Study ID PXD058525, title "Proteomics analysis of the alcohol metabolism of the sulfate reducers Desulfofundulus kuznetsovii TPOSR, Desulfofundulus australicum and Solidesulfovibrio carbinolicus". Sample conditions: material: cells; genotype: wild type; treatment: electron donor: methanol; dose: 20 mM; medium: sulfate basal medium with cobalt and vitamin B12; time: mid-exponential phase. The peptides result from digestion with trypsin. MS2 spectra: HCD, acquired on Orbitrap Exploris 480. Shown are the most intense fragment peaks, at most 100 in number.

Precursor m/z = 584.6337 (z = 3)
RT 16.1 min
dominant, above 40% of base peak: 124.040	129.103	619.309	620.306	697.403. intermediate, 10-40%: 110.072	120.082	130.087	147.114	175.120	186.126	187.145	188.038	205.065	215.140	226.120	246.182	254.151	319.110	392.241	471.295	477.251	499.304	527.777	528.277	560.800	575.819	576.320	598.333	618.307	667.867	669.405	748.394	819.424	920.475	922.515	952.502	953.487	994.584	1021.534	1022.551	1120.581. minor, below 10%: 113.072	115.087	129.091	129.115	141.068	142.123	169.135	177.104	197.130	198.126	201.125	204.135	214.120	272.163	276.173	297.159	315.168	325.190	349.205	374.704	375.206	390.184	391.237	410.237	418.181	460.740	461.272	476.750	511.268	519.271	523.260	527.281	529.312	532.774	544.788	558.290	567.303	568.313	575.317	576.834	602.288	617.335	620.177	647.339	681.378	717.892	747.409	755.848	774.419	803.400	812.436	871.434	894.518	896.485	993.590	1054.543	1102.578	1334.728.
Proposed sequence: GM[Oxidation]NVTIVTTATADKEGK (prob. 99%)
Mods: oxidation on M2 | Chemical formula: C72H126N20O28S | Theoretical neutral mass: 1750.8771 Da | Precursor error: +1.2 ppm | Explained intensity: 30% | Bonds covered: 13 of 16 | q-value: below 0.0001 | Precursor neutral mass: 1750.879 Da
Annotation:
129.103: y1-H2O
748.394: y7
1021.534: y10
147.114: y1
1120.581: y11
920.475: y9
819.424: y8
205.065: b2
667.867: y13(2+)
319.110: b3
560.800: y11(2+)
186.126: y2-H2O
130.087: y1-NH3
511.268: y10(2+)
647.339: y6
390.184: a4
558.290: y5-H2O
374.704: y7(2+)
315.168: y3-H2O
141.068: b2-CH4SO
617.335: y12(2+)
774.419: y15(2+)
1334.728: y13
418.181: b4
204.135: y2
460.740: y9(2+)
568.313: b6-CH4SO
461.272: y4
803.400: b16(2+)
1102.578: y11-H2O